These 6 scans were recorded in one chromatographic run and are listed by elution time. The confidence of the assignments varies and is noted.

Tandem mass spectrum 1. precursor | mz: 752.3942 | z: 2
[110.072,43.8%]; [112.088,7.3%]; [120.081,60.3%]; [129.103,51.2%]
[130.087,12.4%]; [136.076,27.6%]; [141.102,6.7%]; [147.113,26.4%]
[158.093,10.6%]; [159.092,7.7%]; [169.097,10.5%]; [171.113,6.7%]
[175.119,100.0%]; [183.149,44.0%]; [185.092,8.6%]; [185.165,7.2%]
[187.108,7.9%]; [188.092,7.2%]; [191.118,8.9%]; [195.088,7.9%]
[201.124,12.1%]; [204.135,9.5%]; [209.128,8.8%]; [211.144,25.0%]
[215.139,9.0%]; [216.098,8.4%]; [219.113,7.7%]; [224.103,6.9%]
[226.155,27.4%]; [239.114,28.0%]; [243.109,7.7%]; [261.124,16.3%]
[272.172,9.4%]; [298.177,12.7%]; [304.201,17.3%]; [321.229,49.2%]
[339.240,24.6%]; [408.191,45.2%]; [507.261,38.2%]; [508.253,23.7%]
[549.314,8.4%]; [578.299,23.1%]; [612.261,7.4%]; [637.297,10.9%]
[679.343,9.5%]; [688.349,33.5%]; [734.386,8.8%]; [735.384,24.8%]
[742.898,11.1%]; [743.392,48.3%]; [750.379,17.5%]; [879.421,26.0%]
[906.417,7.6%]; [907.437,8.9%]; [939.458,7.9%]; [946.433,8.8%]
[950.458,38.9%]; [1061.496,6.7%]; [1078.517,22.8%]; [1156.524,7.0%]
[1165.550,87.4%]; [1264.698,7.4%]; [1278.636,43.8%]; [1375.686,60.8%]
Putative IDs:
#1 KPLSQAELEAFDR (0.99)
Monoisotopic mass: 1502.7729 Da | Explained intensity: 60% | Bonds covered: 10 of 12 | Protein: Probable phospholipid-transporting ATPase tat-5 (tat-5, G5EBH1)
Peaks accounted for:
[110.072,43.8%] ?; [112.088,7.3%] Imm-R-NH3; [120.081,60.3%] Imm-F; [129.103,51.2%] ?
[130.087,12.4%] ?; [136.076,27.6%] ?; [141.102,6.7%] ?; [147.113,26.4%] ?
[158.093,10.6%] y1-NH3+; [159.092,7.7%] ?; [169.097,10.5%] ?; [171.113,6.7%] ?
[175.119,100.0%] y1+; [183.149,44.0%] internal PL-CO; [185.092,8.6%] ?; [185.165,7.2%] ?
[187.108,7.9%] ?; [188.092,7.2%] ?; [191.118,8.9%] internal AF-CO; [195.088,7.9%] ?
[201.124,12.1%] internal LS; [204.135,9.5%] ?; [209.128,8.8%] b2-NH3+; [211.144,25.0%] internal PL
[215.139,9.0%] ?; [216.098,8.4%] internal SQ; [219.113,7.7%] internal AF; [224.103,6.9%] ?
[226.155,27.4%] b2+; [239.114,28.0%] ?; [243.109,7.7%] ?; [261.124,16.3%] ?
[272.172,9.4%] ?; [298.177,12.7%] internal PLS; [304.201,17.3%] ?; [321.229,49.2%] b3-H2O+
[339.240,24.6%] b3+; [408.191,45.2%] ?; [507.261,38.2%] ?; [508.253,23.7%] y4+
[549.314,8.4%] ?; [578.299,23.1%] ?; [612.261,7.4%] ?; [637.297,10.9%] y5+
[679.343,9.5%] y12-H2O++; [688.349,33.5%] y12++; [734.386,8.8%] ?; [735.384,24.8%] ?
[742.898,11.1%] ?; [743.392,48.3%] p-H2O++; [750.379,17.5%] y6+; [879.421,26.0%] y7+
[906.417,7.6%] ?; [907.437,8.9%] ?; [939.458,7.9%] ?; [946.433,8.8%] ?
[950.458,38.9%] y8+; [1061.496,6.7%] y9-NH3+; [1078.517,22.8%] y9+; [1156.524,7.0%] ?
[1165.550,87.4%] y10+; [1264.698,7.4%] ?; [1278.636,43.8%] y11+; [1375.686,60.8%] y12+

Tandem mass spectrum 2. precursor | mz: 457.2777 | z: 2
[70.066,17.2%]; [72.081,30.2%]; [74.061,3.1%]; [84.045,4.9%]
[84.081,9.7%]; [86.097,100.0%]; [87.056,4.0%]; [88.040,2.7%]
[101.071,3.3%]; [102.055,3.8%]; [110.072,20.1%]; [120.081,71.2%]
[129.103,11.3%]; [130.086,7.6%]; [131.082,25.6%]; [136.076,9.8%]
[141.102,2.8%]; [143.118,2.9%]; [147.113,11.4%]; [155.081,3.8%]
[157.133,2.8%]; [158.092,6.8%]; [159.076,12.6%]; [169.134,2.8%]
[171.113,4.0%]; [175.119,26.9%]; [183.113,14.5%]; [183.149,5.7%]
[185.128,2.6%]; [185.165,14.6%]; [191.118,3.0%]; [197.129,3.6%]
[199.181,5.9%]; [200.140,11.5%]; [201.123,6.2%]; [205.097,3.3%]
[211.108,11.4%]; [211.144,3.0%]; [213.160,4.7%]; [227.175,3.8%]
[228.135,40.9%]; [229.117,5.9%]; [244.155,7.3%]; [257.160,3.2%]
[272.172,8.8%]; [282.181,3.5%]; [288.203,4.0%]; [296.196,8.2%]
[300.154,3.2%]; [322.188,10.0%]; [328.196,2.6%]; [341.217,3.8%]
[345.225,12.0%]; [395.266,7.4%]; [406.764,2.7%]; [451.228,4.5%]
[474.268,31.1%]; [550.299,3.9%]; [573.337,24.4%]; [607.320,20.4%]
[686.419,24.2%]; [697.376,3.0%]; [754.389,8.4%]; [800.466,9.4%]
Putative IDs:
#1 LNLVEAVR (0.95)
Monoisotopic mass: 912.5393 Da | Explained intensity: 53% | Bonds covered: 6 of 7
Peaks accounted for:
[70.066,17.2%] ?; [72.081,30.2%] Imm-V; [74.061,3.1%] ?; [84.045,4.9%] Imm-E-H2O
[84.081,9.7%] ?; [86.097,100.0%] Imm-L/I; [87.056,4.0%] Imm-N; [88.040,2.7%] ?
[101.071,3.3%] ?; [102.055,3.8%] Imm-E; [110.072,20.1%] ?; [120.081,71.2%] ?
[129.103,11.3%] ?; [130.086,7.6%] ?; [131.082,25.6%] ?; [136.076,9.8%] ?
[141.102,2.8%] ?; [143.118,2.9%] internal AV-CO; [147.113,11.4%] ?; [155.081,3.8%] ?
[157.133,2.8%] ?; [158.092,6.8%] y1-NH3+; [159.076,12.6%] ?; [169.134,2.8%] ?
[171.113,4.0%] internal AV; [175.119,26.9%] y1+; [183.113,14.5%] ?; [183.149,5.7%] ?
[185.128,2.6%] ?; [185.165,14.6%] internal LV-CO; [191.118,3.0%] ?; [197.129,3.6%] ?
[199.181,5.9%] ?; [200.140,11.5%] a2+; [201.123,6.2%] internal VE-CO; [205.097,3.3%] ?
[211.108,11.4%] b2-NH3+; [211.144,3.0%] ?; [213.160,4.7%] internal LV; [227.175,3.8%] ?
[228.135,40.9%] b2+; [229.117,5.9%] internal VE; [244.155,7.3%] ?; [257.160,3.2%] y2-NH3+
[272.172,8.8%] ?; [282.181,3.5%] ?; [288.203,4.0%] ?; [296.196,8.2%] ?
[300.154,3.2%] internal VEA; [322.188,10.0%] ?; [328.196,2.6%] y3-NH3+; [341.217,3.8%] b3+
[345.225,12.0%] y3+; [395.266,7.4%] ?; [406.764,2.7%] ?; [451.228,4.5%] ?
[474.268,31.1%] y4+; [550.299,3.9%] ?; [573.337,24.4%] y5+; [607.320,20.4%] ?
[686.419,24.2%] y6+; [697.376,3.0%] ?; [754.389,8.4%] ?; [800.466,9.4%] y7+

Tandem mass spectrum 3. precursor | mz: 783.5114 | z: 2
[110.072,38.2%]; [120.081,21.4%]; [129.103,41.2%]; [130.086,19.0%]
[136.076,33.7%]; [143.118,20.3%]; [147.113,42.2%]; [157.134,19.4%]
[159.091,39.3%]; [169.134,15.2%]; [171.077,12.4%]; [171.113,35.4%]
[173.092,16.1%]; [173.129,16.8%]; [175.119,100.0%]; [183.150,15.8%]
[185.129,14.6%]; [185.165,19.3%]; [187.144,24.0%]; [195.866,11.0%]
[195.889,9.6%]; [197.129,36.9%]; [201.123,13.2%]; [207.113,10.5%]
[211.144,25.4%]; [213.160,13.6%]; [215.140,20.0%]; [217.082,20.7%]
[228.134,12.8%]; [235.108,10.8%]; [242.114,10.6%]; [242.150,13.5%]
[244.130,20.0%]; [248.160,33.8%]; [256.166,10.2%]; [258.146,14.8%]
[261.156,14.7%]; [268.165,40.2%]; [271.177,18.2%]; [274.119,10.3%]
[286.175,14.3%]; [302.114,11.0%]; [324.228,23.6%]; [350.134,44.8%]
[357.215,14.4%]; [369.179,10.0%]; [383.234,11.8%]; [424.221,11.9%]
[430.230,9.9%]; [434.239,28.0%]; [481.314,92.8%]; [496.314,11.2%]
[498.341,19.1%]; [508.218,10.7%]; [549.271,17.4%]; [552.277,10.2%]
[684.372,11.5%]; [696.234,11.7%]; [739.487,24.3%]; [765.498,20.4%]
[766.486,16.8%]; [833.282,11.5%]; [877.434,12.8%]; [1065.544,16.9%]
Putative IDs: unknown

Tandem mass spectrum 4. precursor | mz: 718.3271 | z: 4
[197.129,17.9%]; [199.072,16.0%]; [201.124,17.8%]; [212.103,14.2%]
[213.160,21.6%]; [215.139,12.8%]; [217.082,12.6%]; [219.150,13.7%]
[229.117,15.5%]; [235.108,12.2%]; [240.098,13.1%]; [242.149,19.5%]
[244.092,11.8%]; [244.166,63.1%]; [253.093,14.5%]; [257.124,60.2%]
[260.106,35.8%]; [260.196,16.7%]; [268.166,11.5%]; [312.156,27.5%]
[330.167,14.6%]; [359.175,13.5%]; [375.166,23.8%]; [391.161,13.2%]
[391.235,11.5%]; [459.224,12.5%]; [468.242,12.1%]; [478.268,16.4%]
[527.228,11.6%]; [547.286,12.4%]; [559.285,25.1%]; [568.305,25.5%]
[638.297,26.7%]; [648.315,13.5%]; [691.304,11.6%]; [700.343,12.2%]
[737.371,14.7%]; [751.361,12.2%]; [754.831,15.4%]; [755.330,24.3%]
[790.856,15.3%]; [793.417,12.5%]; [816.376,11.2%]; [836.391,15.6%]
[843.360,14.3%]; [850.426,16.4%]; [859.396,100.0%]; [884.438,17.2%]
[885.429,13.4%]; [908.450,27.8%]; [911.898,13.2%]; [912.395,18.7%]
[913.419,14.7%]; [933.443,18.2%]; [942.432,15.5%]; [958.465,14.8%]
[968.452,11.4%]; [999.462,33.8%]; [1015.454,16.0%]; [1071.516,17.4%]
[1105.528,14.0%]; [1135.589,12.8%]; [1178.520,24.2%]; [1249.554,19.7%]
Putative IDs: no peptide assigned

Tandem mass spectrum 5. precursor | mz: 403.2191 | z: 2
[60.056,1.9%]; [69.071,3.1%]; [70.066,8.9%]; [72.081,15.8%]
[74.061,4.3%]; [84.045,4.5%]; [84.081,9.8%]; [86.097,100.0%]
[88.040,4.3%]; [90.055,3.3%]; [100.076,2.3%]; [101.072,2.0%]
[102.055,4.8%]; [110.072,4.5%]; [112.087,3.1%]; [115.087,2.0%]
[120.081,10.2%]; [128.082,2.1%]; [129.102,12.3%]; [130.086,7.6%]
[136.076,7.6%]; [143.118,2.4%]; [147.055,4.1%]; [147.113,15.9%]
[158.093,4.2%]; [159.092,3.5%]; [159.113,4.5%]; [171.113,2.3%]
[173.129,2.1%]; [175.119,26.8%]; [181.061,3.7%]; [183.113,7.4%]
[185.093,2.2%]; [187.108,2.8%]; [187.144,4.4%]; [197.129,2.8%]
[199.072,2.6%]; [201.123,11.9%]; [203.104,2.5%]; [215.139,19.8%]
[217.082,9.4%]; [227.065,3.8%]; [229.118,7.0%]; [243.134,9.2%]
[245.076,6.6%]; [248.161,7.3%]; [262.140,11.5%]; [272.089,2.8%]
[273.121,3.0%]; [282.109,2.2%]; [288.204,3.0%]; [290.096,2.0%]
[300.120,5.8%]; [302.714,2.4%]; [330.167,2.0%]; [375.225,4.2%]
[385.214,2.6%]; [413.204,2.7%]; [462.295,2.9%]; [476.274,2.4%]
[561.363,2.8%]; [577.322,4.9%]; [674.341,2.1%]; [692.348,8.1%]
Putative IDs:
#1 LDTDLTK (0.75)
#2 something else (0.25)
Peaks accounted for:
[60.056,1.9%] ?; [69.071,3.1%] ?; [70.066,8.9%] ?; [72.081,15.8%] ?
[74.061,4.3%] Imm-T; [84.045,4.5%] ?; [84.081,9.8%] Imm-K-NH3; [86.097,100.0%] Imm-L/I
[88.040,4.3%] Imm-D; [90.055,3.3%] ?; [100.076,2.3%] ?; [101.072,2.0%] ?
[102.055,4.8%] ?; [110.072,4.5%] ?; [112.087,3.1%] ?; [115.087,2.0%] ?
[120.081,10.2%] ?; [128.082,2.1%] ?; [129.102,12.3%] y1-H2O+; [130.086,7.6%] y1-NH3+
[136.076,7.6%] ?; [143.118,2.4%] ?; [147.055,4.1%] ?; [147.113,15.9%] y1+
[158.093,4.2%] ?; [159.092,3.5%] ?; [159.113,4.5%] ?; [171.113,2.3%] ?
[173.129,2.1%] ?; [175.119,26.8%] ?; [181.061,3.7%] ?; [183.113,7.4%] ?
[185.093,2.2%] ?; [187.108,2.8%] ?; [187.144,4.4%] ?; [197.129,2.8%] ?
[199.072,2.6%] ?; [201.123,11.9%] a2+; [203.104,2.5%] ?; [215.139,19.8%] ?
[217.082,9.4%] ?; [227.065,3.8%] ?; [229.118,7.0%] b2+; [243.134,9.2%] ?
[245.076,6.6%] ?; [248.161,7.3%] y2+; [262.140,11.5%] ?; [272.089,2.8%] ?
[273.121,3.0%] ?; [282.109,2.2%] ?; [288.204,3.0%] ?; [290.096,2.0%] ?
[300.120,5.8%] ?; [302.714,2.4%] ?; [330.167,2.0%] b3+; [375.225,4.2%] ?
[385.214,2.6%] ?; [413.204,2.7%] ?; [462.295,2.9%] ?; [476.274,2.4%] y4+
[561.363,2.8%] ?; [577.322,4.9%] y5+; [674.341,2.1%] y6-H2O+; [692.348,8.1%] y6+

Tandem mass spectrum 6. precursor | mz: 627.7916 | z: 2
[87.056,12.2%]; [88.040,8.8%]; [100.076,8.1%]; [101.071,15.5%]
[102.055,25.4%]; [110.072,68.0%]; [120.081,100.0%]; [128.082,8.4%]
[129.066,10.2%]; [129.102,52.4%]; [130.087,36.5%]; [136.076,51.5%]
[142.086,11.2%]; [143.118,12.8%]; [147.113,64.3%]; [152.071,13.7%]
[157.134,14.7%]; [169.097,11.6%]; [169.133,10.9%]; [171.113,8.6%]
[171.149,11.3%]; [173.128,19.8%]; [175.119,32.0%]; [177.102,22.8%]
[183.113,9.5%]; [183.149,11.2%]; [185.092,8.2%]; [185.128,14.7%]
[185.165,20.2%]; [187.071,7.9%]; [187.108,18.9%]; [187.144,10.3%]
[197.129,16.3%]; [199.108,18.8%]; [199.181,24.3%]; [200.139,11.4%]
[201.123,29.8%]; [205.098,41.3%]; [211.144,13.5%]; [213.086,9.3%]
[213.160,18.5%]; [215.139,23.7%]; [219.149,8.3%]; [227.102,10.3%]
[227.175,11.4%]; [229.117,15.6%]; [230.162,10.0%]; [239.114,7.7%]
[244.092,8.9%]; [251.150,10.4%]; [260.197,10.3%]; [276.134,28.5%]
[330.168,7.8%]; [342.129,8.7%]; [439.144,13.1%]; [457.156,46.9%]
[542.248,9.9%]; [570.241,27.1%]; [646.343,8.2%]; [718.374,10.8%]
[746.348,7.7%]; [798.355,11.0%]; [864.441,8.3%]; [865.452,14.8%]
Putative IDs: no confident match

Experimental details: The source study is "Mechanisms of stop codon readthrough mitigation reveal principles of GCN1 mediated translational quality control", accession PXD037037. Species in the dataset: Caenorhabditis elegans and Homo sapiens. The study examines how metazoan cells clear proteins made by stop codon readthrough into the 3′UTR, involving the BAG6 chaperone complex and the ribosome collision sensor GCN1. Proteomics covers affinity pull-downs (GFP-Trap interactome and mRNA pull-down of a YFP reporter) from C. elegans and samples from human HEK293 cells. The proteins underwent trypsin digestion. Fragment spectra were generated by HCD and measured on Q Exactive HF.